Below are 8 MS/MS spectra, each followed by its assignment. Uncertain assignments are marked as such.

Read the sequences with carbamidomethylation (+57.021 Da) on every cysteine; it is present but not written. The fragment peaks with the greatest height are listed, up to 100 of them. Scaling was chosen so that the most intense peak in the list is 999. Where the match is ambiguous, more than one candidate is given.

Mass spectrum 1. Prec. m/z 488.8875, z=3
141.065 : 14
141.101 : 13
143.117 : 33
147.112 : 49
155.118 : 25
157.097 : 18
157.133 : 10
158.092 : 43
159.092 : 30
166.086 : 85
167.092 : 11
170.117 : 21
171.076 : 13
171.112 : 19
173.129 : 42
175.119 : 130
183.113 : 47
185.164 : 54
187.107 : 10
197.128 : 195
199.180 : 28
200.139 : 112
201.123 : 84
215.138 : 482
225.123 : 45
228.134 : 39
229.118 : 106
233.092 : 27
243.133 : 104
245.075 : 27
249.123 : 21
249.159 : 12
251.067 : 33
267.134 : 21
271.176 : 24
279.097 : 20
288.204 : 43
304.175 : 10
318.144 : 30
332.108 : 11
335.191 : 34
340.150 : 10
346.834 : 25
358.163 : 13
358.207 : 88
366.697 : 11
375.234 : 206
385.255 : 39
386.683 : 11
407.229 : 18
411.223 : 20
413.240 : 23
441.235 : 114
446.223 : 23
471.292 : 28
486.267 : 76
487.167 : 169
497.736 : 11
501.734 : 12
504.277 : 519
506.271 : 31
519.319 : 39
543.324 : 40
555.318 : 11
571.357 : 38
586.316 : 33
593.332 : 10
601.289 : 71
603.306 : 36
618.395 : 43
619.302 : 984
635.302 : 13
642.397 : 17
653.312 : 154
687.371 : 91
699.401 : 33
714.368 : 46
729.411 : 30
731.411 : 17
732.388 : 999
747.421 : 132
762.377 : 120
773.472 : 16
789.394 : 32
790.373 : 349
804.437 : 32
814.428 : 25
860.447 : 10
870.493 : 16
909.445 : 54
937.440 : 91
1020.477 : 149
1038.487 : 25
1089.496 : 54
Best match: RFHPDHFTCTF
Est. probability: 90%
Error: +0.1 ppm
Explained peaks:
166.09 y1
249.12 y2-H2O
267.13 y2
304.18 b2
386.68 b6-H2O 2+
413.24 a3
441.24 b3
635.30 b5-H2O
653.31 b5
762.38 a6
790.37 b6
909.45 a7
937.44 b7
1020.48 b8-H2O
1038.49 b8

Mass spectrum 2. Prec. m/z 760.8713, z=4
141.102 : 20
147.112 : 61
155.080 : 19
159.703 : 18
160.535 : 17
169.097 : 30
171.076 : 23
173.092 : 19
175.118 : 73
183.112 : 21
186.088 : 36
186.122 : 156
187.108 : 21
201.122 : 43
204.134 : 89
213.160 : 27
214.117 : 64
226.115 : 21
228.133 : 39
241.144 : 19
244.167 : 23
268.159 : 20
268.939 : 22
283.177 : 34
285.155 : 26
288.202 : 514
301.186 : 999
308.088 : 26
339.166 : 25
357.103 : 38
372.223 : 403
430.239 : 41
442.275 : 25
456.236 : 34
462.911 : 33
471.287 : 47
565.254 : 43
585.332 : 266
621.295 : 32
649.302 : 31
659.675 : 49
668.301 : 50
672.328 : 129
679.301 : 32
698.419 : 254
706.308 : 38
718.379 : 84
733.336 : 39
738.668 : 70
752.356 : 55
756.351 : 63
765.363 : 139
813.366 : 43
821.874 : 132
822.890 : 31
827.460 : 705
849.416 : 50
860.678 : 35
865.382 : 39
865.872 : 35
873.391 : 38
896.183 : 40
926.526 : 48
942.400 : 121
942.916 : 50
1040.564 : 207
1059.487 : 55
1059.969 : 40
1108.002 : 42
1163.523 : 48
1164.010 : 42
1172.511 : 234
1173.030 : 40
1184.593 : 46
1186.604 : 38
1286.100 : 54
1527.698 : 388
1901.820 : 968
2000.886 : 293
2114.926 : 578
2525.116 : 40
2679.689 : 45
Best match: KN[Deamidated]HKEEM[Oxidation]SQLTGQNSGDVNVEINVAPGK
Est. probability: 60%
Could also be: KNHKEEM[Oxidation]SQLTGQN[Deamidated]SGDVNVEINVAPGK (15%); KNHKEEM[Oxidation]SQ[Deamidated]LTGQNSGDVNVEINVAPGK (10%)
Explained peaks for the leading candidate:
141.10 internal-AP-CO
147.11 y1
155.08 internal-PG
169.10 internal-AP
186.09 internal-GQ
186.12 y2-H2O
187.11 y2-NH3
204.13 y2
214.12 internal-VN
226.12 b2-H2O
228.13 internal-IN
283.18 y3-H2O
285.16 internal-NVA
301.19 y3
372.22 y4
471.29 y5
565.25 b9 2+
585.33 y6
621.30 b5-NH3
698.42 y7
738.67 b20 3+
756.35 b13-NH3 2+
813.37 b14-NH3 2+
821.87 b14 2+
827.46 y8
849.42 y17 2+
865.38 b15 2+
926.53 y9
942.40 b17-H2O 2+
1040.56 y10
1163.52 b21-NH3 2+
1901.82 b17
2000.89 b18
2114.93 b19

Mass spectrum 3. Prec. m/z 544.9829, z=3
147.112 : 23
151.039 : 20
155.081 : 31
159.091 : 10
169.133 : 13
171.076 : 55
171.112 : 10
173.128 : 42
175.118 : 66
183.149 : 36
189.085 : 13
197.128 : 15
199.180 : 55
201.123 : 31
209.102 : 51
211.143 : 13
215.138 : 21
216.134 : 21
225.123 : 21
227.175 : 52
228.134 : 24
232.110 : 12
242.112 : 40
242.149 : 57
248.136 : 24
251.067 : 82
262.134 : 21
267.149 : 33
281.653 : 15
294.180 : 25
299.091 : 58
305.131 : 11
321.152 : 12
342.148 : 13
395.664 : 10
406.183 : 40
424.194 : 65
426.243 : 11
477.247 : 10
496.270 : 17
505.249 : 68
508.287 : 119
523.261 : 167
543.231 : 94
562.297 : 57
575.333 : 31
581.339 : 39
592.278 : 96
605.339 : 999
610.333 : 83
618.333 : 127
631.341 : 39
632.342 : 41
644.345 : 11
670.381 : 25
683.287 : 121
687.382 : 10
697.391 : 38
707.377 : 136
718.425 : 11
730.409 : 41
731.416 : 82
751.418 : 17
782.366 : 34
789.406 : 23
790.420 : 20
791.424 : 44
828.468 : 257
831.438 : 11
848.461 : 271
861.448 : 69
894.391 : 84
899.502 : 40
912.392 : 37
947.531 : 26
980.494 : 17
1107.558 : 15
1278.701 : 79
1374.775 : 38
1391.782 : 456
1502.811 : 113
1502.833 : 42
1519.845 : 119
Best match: LQLELSK[Methyl]VREEFK
Est. probability: 65%
Could also be: LQLELSKVREE[Methyl]FK (5%); LQLELSKVRE[Methyl]EFK (5%)
Explained peaks for the leading candidate:
147.11 y1
225.12 b2-NH3
242.15 b2
294.18 y2
575.33 y9 2+
631.34 y10-NH3 2+
670.38 b11 2+
751.42 y12-H2O 2+
1278.70 y10
1391.78 y11
1502.81 y12-NH3
1519.85 y12

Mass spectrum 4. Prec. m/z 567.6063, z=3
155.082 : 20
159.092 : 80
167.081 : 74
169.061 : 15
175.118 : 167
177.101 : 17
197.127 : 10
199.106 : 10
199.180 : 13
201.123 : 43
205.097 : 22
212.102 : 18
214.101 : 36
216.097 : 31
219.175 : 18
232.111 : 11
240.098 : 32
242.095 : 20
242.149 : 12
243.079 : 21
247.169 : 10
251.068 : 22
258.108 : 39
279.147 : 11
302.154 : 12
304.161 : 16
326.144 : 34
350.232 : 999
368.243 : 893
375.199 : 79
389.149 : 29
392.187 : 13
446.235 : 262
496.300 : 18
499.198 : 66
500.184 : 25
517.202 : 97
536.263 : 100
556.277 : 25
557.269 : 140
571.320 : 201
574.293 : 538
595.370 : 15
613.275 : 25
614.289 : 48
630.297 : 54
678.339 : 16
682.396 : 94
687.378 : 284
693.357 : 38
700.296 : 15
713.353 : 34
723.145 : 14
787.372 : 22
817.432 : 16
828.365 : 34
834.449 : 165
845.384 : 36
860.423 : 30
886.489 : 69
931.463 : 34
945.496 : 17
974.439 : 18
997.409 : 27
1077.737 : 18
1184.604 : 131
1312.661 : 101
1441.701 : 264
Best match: unassigned

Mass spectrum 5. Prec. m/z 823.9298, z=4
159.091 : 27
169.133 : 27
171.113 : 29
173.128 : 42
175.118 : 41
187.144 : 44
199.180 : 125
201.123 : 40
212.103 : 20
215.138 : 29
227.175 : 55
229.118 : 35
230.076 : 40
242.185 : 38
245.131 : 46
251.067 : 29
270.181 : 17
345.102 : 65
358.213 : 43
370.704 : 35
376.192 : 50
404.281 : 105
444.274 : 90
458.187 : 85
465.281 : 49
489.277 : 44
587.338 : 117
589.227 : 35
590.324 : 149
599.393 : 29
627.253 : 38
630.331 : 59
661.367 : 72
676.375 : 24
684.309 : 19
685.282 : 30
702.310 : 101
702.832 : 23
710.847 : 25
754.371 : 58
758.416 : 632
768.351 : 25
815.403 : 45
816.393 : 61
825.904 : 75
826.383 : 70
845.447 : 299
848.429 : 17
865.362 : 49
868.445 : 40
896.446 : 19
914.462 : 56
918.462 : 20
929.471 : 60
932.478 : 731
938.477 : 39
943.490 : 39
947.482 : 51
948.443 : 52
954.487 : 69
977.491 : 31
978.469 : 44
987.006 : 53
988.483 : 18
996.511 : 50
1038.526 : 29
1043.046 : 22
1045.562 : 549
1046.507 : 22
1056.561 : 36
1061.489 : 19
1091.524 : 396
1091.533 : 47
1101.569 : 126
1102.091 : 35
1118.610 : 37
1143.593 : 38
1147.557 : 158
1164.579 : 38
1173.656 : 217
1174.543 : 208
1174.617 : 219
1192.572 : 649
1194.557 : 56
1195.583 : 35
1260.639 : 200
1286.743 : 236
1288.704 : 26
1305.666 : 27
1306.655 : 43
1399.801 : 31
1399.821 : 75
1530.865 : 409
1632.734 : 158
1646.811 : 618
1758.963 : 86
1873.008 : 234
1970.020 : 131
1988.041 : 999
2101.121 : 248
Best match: IITHPNFN[Ammonia-loss]GNTLDNDIMLIKLSSPATLNSR
Est. probability: 45%
Could also be: IITHPNFNGN[Ammonia-loss]TLDNDIMLIKLSSPATLNSR (25%)
Explained peaks for the leading candidate:
173.13 internal-LS-CO
175.12 y1
187.14 internal-IT-CO
199.18 a2
201.12 internal-LS
212.10 internal-PN
215.14 internal-IT
227.18 b2
229.12 internal-LD
230.08 internal-DN
242.19 internal-IK
245.13 internal-IM
345.10 internal-DND
358.21 internal-IML
370.70 y7-H2O 2+
376.19 y3
458.19 internal-LDND
465.28 b4
489.28 y4
587.34 y11 2+
590.32 y5
627.25 internal-PNFN[Ammonia-loss]GN
661.37 y6
676.38 b6
710.85 b13 2+
758.42 y7
845.45 y8
914.46 y9-H2O
932.48 y9
943.49 y26 3+
977.49 b9
1045.56 y10
1091.52 b10
1164.58 a11
1173.66 y11
1192.57 b11
1286.74 y12
1305.67 b12
1399.82 y13
1530.87 y14
1632.73 b15-NH3
1758.96 y16
1873.01 y17
1970.02 y18-H2O
1988.04 y18
2101.12 y19

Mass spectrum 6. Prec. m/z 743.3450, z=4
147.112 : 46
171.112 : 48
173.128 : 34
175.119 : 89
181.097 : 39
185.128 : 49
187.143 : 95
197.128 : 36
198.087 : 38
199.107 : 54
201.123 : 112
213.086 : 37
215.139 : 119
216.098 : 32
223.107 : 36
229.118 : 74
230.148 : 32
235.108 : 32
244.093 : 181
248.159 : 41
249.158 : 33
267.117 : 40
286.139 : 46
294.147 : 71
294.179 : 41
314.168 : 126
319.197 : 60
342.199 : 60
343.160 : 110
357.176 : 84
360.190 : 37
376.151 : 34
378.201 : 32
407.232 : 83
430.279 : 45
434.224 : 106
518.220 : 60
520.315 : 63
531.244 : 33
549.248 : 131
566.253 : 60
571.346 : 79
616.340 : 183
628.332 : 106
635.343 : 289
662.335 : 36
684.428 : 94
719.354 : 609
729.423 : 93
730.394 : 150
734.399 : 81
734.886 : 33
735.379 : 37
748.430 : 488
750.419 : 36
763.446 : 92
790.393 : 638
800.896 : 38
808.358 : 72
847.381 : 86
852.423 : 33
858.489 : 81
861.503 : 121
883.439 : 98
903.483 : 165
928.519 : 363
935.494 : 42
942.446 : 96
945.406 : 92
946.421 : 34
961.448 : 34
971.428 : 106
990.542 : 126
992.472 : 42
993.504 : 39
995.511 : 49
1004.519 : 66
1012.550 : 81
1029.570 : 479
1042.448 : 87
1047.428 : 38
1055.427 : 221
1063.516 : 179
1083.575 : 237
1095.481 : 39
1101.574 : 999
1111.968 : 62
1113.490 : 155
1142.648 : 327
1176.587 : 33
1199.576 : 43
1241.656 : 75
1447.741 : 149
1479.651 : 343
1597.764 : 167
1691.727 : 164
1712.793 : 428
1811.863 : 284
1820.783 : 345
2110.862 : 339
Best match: GPEGPQGPP[Oxidation]GHQGPP[Oxidation]GPDECEILDIIM[Oxidation]K
Est. probability: 30%
Explained peaks:
147.11 y1
230.15 y2-CH4SO
294.15 y2
407.23 y3
520.32 y4
566.25 b6
571.35 y5-CH4SO
635.34 y5
684.43 y6-CH4SO
748.43 y6
861.50 y7
990.54 y8
1055.43 b21 2+
1111.97 b22 2+
1479.65 b16
1597.76 y14-CH4SO
1691.73 b18
1820.78 b19

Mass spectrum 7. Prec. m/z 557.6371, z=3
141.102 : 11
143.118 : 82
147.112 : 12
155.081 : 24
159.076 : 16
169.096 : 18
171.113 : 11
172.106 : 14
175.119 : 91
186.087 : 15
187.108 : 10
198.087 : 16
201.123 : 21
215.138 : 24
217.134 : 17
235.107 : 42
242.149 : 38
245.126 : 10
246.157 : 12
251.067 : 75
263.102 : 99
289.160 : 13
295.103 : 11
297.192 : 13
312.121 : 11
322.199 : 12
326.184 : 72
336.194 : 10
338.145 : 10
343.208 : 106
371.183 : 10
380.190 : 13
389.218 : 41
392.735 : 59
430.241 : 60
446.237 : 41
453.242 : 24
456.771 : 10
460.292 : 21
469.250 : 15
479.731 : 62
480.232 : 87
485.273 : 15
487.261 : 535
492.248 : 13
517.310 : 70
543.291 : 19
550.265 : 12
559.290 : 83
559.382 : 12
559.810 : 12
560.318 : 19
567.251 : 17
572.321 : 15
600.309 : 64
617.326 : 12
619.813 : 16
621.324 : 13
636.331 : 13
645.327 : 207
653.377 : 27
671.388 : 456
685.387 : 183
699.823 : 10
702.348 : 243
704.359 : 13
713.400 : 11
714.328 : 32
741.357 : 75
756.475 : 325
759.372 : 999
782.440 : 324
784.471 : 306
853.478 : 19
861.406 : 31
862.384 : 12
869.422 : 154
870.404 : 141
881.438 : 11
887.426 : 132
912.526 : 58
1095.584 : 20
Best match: VK[Methyl]AFGPGLQGGSAGSPAR
Est. probability: 85%
Error: -0.3 ppm
Explained peaks:
141.10 internal-PA-CO
143.12 internal-GL-CO
155.08 internal-GP
159.08 internal-SA
169.10 internal-PA
171.11 internal-GL
172.11 y3 2+
175.12 y1
186.09 internal-QG
242.15 internal-LQ
246.16 y2
326.18 y3-NH3
336.19 b7 2+
343.21 y3
371.18 y9-H2O 2+
380.19 y9 2+
392.74 b8 2+
430.24 y4
453.24 internal-PGLQG
456.77 b9 2+
460.29 b4
469.25 y5-H2O
485.27 b10 2+
487.26 y5
492.25 y11-NH3 2+
517.31 b5
621.32 b14 2+
645.33 y7
653.38 b7-H2O
671.39 b7
702.35 y8
704.36 b16-H2O 2+
741.36 y9-H2O
756.48 a8
759.37 y9
784.47 b8
869.42 y10-H2O
870.40 y10-NH3
887.43 y10
912.53 b9
1095.58 b12-H2O

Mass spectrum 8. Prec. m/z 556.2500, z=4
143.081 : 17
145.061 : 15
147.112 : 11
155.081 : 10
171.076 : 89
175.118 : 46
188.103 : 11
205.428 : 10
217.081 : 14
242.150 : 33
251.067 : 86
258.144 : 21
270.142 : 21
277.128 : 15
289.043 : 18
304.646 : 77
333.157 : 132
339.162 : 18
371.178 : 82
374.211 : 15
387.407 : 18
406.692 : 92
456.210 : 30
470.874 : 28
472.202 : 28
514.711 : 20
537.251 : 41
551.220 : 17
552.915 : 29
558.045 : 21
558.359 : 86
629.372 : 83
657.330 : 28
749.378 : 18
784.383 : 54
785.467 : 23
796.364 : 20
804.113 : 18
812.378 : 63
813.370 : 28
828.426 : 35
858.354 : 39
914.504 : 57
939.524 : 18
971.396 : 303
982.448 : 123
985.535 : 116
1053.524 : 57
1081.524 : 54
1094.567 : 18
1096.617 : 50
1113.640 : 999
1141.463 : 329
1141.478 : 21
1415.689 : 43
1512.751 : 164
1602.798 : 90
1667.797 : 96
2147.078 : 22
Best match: GREGHAGFP[Oxidation]GVP[Oxidation]GP[Oxidation]P[Oxidation]GHSCER
Est. probability: 70%
Explained peaks:
175.12 y1
270.14 internal-P[Oxidation]GV
304.65 b6 2+
333.16 b7 2+
406.69 b8 2+
470.87 y13 3+
514.71 y9 2+
537.25 b5
551.22 y4
784.38 a8
812.38 b8
858.35 y7
971.40 y8
982.45 b10
1053.52 a11
1081.52 b11
1141.46 y10

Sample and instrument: The origin of the sample is Homo sapiens. The enzyme used for digestion was trypsin. What were the spectra measured on? Q Exactive.